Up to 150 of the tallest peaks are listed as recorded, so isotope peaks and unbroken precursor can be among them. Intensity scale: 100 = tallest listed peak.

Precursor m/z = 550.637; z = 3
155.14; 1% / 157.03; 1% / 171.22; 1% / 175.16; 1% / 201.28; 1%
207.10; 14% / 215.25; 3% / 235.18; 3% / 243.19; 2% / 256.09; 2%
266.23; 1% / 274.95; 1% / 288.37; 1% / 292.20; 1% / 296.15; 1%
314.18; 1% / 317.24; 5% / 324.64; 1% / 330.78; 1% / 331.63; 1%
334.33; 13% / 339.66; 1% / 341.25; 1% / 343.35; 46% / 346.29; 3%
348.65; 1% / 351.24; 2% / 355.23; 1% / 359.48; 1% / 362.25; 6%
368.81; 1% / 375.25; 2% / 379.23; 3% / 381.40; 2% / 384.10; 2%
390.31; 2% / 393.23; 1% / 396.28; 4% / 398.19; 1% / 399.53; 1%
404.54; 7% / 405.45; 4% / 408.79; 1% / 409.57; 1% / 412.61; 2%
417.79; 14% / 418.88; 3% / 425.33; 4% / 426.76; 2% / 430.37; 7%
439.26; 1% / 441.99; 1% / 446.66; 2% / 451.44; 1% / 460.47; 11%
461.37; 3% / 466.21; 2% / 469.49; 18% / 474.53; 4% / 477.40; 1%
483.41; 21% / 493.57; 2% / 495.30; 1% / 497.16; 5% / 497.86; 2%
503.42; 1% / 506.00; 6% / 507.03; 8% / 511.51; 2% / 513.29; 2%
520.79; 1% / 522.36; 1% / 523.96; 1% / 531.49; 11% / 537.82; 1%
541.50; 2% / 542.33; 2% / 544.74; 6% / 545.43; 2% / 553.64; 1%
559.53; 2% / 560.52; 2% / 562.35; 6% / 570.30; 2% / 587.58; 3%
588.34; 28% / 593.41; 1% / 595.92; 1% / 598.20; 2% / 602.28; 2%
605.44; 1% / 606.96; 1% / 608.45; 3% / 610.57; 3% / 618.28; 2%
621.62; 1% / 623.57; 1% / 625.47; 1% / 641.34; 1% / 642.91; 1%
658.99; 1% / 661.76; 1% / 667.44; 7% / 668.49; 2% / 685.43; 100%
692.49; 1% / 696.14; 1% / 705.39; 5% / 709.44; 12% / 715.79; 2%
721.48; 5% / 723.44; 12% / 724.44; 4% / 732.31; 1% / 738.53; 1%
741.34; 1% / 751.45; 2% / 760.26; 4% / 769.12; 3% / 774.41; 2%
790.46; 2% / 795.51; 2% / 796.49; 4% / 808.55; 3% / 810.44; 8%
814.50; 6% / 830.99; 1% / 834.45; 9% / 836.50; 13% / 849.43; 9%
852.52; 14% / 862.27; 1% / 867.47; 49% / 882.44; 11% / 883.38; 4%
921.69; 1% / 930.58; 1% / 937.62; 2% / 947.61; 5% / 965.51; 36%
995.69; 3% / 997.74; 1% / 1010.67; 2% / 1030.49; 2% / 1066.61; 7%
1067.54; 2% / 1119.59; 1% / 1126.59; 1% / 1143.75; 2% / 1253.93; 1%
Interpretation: LGAHKTDIEPGTLAAR (confidence 99%)
Modified residues: none
Formula: C71H120N22O23
Explained intensity: 42%
Neutral mass: 1648.889 Da
Stretches of unproven order: G2-H4, K5-T6, A14-R16
Annotation: y3 (317.24) | y7²⁺ (343.35) | a4 (351.24) | b4 (379.23) | y4 (430.37) | b9²⁺ (483.41) | y5 (531.49) | b11²⁺ (560.52) | y6 (588.34) | b6 (608.45) | y7 (685.43) | b7 (723.44) | b7 iso1 (724.44) | y15²⁺ (769.12) | y8-H2O (796.49) | y8 (814.50) | b8 (836.50) | b9 (965.51)

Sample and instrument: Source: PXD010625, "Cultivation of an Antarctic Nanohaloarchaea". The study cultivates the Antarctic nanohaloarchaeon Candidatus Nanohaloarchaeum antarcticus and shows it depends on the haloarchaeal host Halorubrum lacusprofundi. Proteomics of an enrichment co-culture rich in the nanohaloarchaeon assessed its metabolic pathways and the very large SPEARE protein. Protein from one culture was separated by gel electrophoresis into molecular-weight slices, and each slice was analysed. Recorded for this sample: run type: fraction series; organism: Candidatus Nanohaloarchaeum antarcticus with Halorubrum lacusprofundi (enrichment co-culture); material: cells (whole cell protein extract); extract: SDS-PAGE gel slice, in-gel trypsin digest; fraction: gel slice 52-95 kDa. Enzyme used for proteolysis: trypsin. The peptides were measured on Orbitrap Fusion Lumos. The fragment scans are low resolution (about ±0.5 m/z).